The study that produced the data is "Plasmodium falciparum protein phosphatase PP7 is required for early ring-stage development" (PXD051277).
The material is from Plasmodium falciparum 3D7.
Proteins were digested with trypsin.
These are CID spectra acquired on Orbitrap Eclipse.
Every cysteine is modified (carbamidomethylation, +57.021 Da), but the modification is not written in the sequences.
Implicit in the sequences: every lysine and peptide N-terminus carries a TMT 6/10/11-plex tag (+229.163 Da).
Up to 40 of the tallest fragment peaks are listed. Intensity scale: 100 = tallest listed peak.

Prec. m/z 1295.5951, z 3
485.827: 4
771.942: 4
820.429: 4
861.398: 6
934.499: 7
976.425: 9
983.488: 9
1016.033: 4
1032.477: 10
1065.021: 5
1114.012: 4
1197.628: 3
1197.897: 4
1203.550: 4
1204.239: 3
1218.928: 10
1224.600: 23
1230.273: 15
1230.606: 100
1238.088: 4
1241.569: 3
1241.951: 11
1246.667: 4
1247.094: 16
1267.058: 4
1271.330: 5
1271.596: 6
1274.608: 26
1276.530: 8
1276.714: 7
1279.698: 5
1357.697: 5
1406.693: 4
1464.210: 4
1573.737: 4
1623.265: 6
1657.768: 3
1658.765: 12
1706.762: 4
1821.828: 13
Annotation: y10-98^2 (820.43); b5 (861.40); b6 (976.43); y13-98^2 (983.49); y13^2 (1032.48); y14-98^2 (1065.02); y14^2 (1114.01); b8 (1203.55); b12 (1658.77); b13 (1821.83)
Peptide call: EMQQDDNINNNIYPNDLNNDDKS(ph)VS(ph)K (prob. 60%)
Observed mass: 3883.763 Da